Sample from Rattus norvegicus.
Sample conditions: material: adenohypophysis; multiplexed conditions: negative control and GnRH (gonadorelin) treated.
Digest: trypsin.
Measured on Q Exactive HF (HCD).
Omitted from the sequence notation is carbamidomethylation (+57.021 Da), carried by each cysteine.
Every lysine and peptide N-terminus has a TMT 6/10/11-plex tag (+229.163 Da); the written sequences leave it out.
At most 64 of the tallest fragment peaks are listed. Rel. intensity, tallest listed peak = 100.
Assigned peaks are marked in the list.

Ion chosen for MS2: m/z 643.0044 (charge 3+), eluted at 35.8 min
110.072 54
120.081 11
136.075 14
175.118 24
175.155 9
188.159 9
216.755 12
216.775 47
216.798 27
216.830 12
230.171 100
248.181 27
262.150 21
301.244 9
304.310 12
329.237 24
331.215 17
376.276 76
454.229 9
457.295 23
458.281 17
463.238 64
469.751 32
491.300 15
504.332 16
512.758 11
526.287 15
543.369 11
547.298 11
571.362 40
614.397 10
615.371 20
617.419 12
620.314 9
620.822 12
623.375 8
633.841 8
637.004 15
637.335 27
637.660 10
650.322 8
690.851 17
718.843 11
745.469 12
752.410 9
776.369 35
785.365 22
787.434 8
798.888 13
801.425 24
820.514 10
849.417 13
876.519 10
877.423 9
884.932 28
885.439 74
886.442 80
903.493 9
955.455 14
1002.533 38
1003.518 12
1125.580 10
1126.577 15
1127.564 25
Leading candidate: no reliable match
Measured neutral mass: 1925.991 Da